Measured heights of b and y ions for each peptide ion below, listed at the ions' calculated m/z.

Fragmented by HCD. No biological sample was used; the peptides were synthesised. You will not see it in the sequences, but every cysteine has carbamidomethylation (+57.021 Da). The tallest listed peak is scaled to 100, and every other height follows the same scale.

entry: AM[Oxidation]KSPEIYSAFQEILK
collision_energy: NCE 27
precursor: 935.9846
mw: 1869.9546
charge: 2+
m_z: [1524.794,1437.762,1340.710,1211.667,1098.583,935.520,900.466,848.488,826.948,777.451,773.386,719.385,660.302,630.382,502.324,434.207,373.281,347.175,260.197,219.080,147.113]
intensity: [25,77,5,6,34,22,4,6,15,11,17,10,6,7,11,100,8,63,16,54,21]
annotation: ["y13","y12","y11","y10","y9","y8","y15 2+","y7","y14 2+","y6","b7","y12 2+","b6","y5","y4","b4","y3","b3","y2","b2","y1"]

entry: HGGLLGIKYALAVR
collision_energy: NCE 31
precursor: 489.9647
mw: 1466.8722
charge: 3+
m_z: [990.609,933.588,820.504,776.478,692.409,665.914,648.383,637.403,552.350,535.299,529.346,505.793,495.808,478.277,470.274,458.309,410.756,365.193,346.708,345.224,274.187,252.109,195.088,175.119]
intensity: [5,2,23,5,100,28,44,4,3,48,54,5,3,10,11,25,17,12,2,9,2,3,8,12]
annotation: ["y9","y8","y7","b8","y6","y13 2+","b7","y12 2+","y10 2+","b6","y5","b10 2+","y9 2+","b5","b9 2+","y4","y7 2+","b4","y6 2+","y3","y2","b3","b2","y1"]

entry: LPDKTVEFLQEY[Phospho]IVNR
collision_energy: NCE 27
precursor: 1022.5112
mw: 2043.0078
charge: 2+
m_z: [1656.792,1590.756,1489.709,1390.640,1300.678,1261.598,1171.636,1114.529,1043.577,1001.445,965.969,930.493,917.443,873.387,859.929,783.425,744.344,654.382,555.314,501.314,454.266,388.230,326.171,289.162,211.144,175.119]
intensity: [5,29,27,48,10,63,19,50,42,23,89,38,100,26,78,59,20,45,24,10,54,16,8,14,4,14]
annotation: ["b13","y12","y11","y10","b11","y9","b10","y8","b9","y7","y15 2+","b8","y14 2+","y6","y13 2+","b7","y5","b6","b5","y4","b4","y3","b3","y2","b2","y1"]

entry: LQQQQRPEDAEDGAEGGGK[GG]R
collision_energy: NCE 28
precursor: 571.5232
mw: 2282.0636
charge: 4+
m_z: [960.449,893.409,848.382,845.422,829.380,788.401,783.861,782.427,751.329,748.342,724.000,719.831,717.364,702.803,681.314,662.318,638.628,638.282,626.326,597.797,595.942,588.321,580.768,562.278,553.256,545.250,531.300,498.267,480.728,474.278,423.215,417.257,394.704,391.717,370.208,359.186,294.664,266.154,242.150,237.643,209.132,175.119]
intensity: [3,1,2,4,1,4,23,5,5,51,7,12,36,1,22,14,3,1,2,11,3,100,1,4,3,1,27,2,3,11,5,3,4,3,4,10,21,10,25,6,1,2]
annotation: ["y9","y16 2+","b15 2+","y8","y15 2+","y7","b14 2+","b6","y14 2+","b13 2+","y19 3+","b12 2+","y6","y13 2+","y18 3+","b11 2+","y17 3+","y12 2+","b5","b10 2+","y16 3+","y5","y11 2+","b9 2+","y15 3+","y10 2+","y4","b4","y9 2+","y3","y8 2+","y2","y7 2+","b6 2+","b3","y6 2+","y5 2+","y4 2+","b2","y3 2+","y2 2+","y1"]

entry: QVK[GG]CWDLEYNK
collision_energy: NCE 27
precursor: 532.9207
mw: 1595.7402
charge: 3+
m_z: [1127.483,967.452,931.409,781.373,725.825,685.314,666.346,630.303,564.245,553.262,484.230,470.272,466.208,424.219,333.676,261.156,228.134,147.113]
intensity: [4,14,3,71,2,30,100,4,5,83,5,11,4,49,12,24,9,10]
annotation: ["y8","y7","b6","y6","b10 2+","y9 2+","y5","b4","y8 2+","y4","y7 2+","b3","b6 2+","y3","y5 2+","y2","b2","y1"]